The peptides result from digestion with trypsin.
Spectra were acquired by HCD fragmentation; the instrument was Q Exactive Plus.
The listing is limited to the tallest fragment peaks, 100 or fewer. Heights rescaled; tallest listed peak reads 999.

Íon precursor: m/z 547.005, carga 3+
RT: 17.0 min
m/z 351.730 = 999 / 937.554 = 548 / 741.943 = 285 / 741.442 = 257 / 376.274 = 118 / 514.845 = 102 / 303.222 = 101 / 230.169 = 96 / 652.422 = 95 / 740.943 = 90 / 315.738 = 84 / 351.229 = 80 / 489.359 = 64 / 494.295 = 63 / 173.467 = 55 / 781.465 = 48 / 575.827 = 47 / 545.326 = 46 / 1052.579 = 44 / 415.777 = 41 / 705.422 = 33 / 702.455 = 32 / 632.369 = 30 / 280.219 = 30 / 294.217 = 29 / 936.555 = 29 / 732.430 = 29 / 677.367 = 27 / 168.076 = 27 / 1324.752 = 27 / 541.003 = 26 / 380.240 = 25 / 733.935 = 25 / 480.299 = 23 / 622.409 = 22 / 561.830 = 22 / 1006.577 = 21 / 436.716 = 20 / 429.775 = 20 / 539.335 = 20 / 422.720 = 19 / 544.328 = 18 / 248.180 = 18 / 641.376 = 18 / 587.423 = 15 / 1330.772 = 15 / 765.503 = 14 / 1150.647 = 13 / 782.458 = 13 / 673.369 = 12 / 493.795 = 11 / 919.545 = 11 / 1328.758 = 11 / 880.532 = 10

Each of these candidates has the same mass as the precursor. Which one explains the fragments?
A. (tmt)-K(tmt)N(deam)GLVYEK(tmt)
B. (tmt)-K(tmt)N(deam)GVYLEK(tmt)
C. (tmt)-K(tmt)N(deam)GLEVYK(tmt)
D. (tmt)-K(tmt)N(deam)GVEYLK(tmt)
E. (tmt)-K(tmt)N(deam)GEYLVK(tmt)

Choice D, (tmt)-K(tmt)N(deam)GVEYLK(tmt).

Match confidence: 99%
Annotation: 351.730 (b_2(2+)), 937.554 (y_6), 376.274 (y_1), 230.169 (tag ion), 652.422 (y_3), 489.359 (y_2), 494.295 (b_5(2+)), 781.465 (y_4), 575.827 (b_6(2+)), 1052.579 (y_7), 702.455 (b_2), 632.369 (b_7(2+)), 294.217 (b_1(2+)), 541.003 (p-H2O(3+)), 380.240 (b_3(2+)), 429.775 (b_4(2+)), 587.423 (b_1), 1150.647 (b_6), 919.545 (y_6-H2O), 880.532 (y_5)